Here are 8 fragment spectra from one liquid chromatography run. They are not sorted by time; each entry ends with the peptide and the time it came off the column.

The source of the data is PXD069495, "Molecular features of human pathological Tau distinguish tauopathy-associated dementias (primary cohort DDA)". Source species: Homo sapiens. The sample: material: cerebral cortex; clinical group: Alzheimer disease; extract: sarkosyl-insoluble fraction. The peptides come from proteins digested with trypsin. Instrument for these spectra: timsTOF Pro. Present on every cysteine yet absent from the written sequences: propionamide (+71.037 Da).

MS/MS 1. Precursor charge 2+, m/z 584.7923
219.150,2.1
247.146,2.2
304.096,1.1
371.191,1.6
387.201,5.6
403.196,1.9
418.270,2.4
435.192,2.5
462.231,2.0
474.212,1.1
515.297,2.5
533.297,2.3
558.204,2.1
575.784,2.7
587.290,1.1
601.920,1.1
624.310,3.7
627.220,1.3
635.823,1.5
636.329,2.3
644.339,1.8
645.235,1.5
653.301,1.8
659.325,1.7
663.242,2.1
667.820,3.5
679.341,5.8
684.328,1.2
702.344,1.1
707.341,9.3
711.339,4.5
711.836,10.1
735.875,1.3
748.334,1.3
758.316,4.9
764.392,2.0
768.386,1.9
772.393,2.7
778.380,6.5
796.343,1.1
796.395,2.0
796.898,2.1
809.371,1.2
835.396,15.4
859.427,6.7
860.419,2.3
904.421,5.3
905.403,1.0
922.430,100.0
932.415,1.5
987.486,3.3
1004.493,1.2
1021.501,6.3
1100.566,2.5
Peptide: FVSGACDASIK (confidence 0.99)
Peaks accounted for:
418.270 → y(4)+
533.297 → y(5)+
707.341 → y(6)+
778.380 → y(7)+
835.396 → y(8)+
922.430 → y(9)+
1021.501 → y(10)+
247.146 → b(2)+
462.231 → b(5)+
904.421 → y(9)-H2O+
905.403 → y(9)-NH3+
219.150 → a(2)+
575.784 → parent-H2O++
Recorded at 28.6 min

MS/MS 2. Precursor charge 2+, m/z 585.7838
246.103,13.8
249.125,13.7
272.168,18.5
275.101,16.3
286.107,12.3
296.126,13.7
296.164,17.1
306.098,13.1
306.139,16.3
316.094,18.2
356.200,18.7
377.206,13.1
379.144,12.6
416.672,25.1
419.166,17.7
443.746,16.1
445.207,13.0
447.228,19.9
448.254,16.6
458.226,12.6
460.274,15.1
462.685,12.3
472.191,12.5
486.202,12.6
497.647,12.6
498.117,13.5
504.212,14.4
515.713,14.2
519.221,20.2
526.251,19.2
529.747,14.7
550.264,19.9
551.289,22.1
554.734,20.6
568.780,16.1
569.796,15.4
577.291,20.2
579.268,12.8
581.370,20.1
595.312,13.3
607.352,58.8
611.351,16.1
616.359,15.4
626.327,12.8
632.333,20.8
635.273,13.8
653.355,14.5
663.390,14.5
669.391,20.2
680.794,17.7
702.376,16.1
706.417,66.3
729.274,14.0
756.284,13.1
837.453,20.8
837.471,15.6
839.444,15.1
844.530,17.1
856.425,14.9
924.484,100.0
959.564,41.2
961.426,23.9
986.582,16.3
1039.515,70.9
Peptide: MDSMVAEFLK (confidence 0.99)
Peaks accounted for:
607.352 → y(5)+
706.417 → y(6)+
837.453 → y(7)+
924.484 → y(8)+
1039.515 → y(9)+
316.094 → b(3)-H2O+
447.228 → VAEF internal
Recorded at 73.0 min

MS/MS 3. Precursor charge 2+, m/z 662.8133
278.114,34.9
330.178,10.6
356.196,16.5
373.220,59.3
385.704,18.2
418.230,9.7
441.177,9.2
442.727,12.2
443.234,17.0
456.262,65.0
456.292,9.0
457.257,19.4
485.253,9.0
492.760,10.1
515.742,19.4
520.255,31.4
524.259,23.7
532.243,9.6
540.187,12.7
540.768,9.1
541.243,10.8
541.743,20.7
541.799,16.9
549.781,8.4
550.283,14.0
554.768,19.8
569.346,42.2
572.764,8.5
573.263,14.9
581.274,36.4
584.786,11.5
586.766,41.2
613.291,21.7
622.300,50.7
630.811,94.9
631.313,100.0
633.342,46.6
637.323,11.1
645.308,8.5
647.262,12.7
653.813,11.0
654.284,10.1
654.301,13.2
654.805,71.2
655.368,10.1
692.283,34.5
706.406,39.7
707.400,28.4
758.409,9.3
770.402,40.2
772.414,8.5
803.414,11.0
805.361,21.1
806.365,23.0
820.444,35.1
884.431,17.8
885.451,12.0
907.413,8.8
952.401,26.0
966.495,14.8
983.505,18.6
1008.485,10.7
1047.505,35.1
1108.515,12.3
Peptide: YNYNHLM(+15.99)PTR (confidence 0.99)
Peaks accounted for:
373.220 → y(3)+
520.255 → y(4)+
633.342 → y(5)+
770.402 → y(6)+
385.704 → y(6)++
884.431 → y(7)+
442.727 → y(7)++
1047.505 → y(8)+
524.259 → y(8)++
581.274 → y(9)++
278.114 → b(2)+
441.177 → b(3)+
692.283 → b(5)+
805.361 → b(6)+
952.401 → b(7)+
356.196 → y(3)-NH3+
569.346 → y(5)-CH4SO+
706.406 → y(6)-CH4SO+
820.444 → y(7)-CH4SO+
983.505 → y(8)-CH4SO+
515.742 → y(8)-NH3++
572.764 → y(9)-NH3++
630.811 → parent-CH4SO++
653.813 → parent-H2O++
654.301 → parent-NH3++
631.313 → parent-CH4SO++ 13C
Recorded at 21.4 min

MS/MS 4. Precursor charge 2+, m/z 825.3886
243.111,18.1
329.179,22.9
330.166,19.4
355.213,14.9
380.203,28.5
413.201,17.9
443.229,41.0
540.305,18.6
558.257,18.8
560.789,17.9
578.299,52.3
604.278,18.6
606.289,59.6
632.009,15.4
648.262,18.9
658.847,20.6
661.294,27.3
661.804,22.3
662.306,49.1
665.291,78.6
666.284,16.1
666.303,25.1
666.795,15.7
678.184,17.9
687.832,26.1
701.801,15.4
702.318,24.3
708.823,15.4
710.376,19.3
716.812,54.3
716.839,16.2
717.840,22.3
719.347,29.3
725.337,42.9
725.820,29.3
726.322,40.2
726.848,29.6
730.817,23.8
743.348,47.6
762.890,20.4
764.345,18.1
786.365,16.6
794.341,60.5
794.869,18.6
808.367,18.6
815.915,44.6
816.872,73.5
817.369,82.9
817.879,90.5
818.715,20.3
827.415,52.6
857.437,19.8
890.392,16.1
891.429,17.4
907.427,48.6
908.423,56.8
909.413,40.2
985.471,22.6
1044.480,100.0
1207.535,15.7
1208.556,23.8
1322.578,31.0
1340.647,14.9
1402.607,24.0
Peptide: SIQNYHLECNETK (confidence 0.99)
Peaks accounted for:
665.291 → y(5)+
794.341 → y(6)+
907.427 → y(7)+
1044.480 → y(8)+
1207.535 → y(9)+
604.278 → y(9)++
661.294 → y(10)++
725.337 → y(11)++
329.179 → b(3)+
443.229 → b(4)+
606.289 → b(5)+
743.348 → b(6)+
985.471 → b(8)+
1402.607 → b(11)+
701.801 → b(11)++
648.262 → y(5)-NH3+
890.392 → y(7)-NH3+
716.812 → y(11)-NH3++
726.322 → b(6)-NH3+
816.872 → parent-NH3++
243.111 → QN internal
817.369 → parent-NH3++ 13C
Recorded at 25.4 min

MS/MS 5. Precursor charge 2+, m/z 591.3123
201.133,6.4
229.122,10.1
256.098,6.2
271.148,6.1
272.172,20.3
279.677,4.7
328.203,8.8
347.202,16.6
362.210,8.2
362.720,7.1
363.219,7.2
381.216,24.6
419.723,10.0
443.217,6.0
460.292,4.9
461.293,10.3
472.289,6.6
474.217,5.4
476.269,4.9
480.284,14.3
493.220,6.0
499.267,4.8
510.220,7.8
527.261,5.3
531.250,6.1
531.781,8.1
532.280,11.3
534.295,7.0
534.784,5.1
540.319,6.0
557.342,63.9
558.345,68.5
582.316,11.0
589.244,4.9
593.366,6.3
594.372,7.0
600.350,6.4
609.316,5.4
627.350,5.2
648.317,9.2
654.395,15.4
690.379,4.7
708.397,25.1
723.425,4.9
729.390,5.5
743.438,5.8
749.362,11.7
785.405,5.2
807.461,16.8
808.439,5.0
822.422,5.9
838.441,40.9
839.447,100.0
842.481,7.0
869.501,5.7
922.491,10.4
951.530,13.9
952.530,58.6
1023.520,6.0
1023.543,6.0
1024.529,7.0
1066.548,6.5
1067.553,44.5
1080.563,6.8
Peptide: TGTDVDIVFSK (confidence 0.99)
Peaks accounted for:
381.216 → y(3)+
480.284 → y(4)+
593.366 → y(5)+
708.397 → y(6)+
807.461 → y(7)+
922.491 → y(8)+
1023.543 → y(9)+
1080.563 → y(10)+
474.217 → b(5)+
589.244 → b(6)+
690.379 → y(6)-H2O+
531.781 → y(10)-H2O++
Recorded at 51.1 min

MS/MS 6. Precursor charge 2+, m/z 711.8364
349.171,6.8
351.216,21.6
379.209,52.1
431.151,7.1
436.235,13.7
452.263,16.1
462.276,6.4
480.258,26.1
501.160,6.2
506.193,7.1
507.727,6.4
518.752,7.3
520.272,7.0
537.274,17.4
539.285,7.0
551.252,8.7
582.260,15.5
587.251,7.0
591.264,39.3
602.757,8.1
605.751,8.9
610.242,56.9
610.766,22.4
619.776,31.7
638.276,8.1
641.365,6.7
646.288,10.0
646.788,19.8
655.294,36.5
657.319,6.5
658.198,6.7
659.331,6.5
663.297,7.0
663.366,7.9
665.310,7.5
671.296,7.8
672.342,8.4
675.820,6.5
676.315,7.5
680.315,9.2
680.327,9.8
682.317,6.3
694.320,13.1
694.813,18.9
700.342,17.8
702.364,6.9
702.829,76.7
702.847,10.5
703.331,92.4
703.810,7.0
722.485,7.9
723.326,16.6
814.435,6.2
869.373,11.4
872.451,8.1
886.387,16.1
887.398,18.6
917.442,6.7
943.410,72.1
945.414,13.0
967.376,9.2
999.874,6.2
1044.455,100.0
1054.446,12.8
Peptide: LAGHTGYLSCCR (confidence 0.99)
Peaks accounted for:
349.171 → y(2)+
610.242 → y(4)+
723.326 → y(5)+
886.387 → y(6)+
943.410 → y(7)+
1044.455 → y(8)+
591.264 → y(9)++
619.776 → y(10)++
655.294 → y(11)++
379.209 → b(4)+
480.258 → b(5)+
537.274 → b(6)+
700.342 → b(7)+
506.193 → y(3)-NH3+
869.373 → y(6)-NH3+
582.260 → y(9)-H2O++
610.766 → y(10)-H2O++
646.288 → y(11)-H2O++
646.788 → y(11)-NH3++
351.216 → a(4)+
452.263 → a(5)+
672.342 → a(7)+
702.829 → parent-H2O++
703.331 → parent-NH3++
Recorded at 21.9 min

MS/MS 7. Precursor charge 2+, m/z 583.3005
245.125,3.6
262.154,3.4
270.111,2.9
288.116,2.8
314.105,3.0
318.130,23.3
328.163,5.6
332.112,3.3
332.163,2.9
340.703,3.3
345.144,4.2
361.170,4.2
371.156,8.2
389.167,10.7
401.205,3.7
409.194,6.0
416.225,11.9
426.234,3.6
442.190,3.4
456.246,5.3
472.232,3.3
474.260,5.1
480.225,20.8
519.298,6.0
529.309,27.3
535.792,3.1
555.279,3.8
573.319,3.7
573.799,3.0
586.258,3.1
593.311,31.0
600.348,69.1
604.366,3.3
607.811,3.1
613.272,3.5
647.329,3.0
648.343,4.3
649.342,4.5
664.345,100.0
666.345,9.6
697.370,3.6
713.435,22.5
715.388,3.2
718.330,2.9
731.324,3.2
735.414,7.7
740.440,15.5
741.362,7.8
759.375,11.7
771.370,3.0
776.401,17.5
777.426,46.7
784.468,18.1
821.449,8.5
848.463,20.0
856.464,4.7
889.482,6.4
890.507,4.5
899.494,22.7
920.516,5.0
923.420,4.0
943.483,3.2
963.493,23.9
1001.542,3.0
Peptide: TTDAIALAM(+15.99)SR (confidence 0.99)
Peaks accounted for:
262.154 → y(2)+
409.194 → y(3)+
480.225 → y(4)+
593.311 → y(5)+
664.345 → y(6)+
777.426 → y(7)+
848.463 → y(8)+
963.493 → y(9)+
318.130 → b(3)+
389.167 → b(4)+
245.125 → y(2)-NH3+
529.309 → y(5)-CH4SO+
600.348 → y(6)-CH4SO+
647.329 → y(6)-NH3+
713.435 → y(7)-CH4SO+
784.468 → y(8)-CH4SO+
416.225 → y(8)-NH3++
899.494 → y(9)-CH4SO+
371.156 → b(4)-H2O+
555.279 → b(6)-H2O+
361.170 → a(4)+
332.163 → LAM(+15.99) internal
401.205 → TDAI internal
Recorded at 34.9 min

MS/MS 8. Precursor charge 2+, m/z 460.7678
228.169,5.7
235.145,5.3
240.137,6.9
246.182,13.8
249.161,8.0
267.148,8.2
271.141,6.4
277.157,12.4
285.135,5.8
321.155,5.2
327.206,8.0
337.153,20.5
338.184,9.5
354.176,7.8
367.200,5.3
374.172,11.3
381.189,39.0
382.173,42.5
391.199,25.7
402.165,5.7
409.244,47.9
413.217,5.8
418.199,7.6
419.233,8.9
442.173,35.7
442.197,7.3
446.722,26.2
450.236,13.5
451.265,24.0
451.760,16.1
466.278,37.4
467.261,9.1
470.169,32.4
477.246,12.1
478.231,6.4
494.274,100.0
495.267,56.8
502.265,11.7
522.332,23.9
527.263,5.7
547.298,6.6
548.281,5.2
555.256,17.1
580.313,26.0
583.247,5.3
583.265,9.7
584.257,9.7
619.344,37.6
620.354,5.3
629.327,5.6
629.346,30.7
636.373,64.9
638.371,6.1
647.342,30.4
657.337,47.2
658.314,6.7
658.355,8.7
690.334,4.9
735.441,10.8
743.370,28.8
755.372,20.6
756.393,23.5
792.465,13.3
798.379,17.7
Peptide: QGVNLYVK (confidence 0.99)
Peaks accounted for:
246.182 → y(2)+
409.244 → y(3)+
522.332 → y(4)+
636.373 → y(5)+
735.441 → y(6)+
792.465 → y(7)+
228.169 → y(2)-H2O+
619.344 → y(5)-NH3+
267.148 → b(3)-H2O+
381.189 → b(4)-H2O+
382.173 → b(4)-NH3+
494.274 → b(5)-H2O+
657.337 → b(6)-H2O+
658.314 → b(6)-NH3+
451.760 → parent-H2O++
249.161 → LY-CO internal
271.141 → GVN internal
277.157 → LY internal
327.206 → VNL internal
391.199 → NLY internal
Recorded at 31.3 min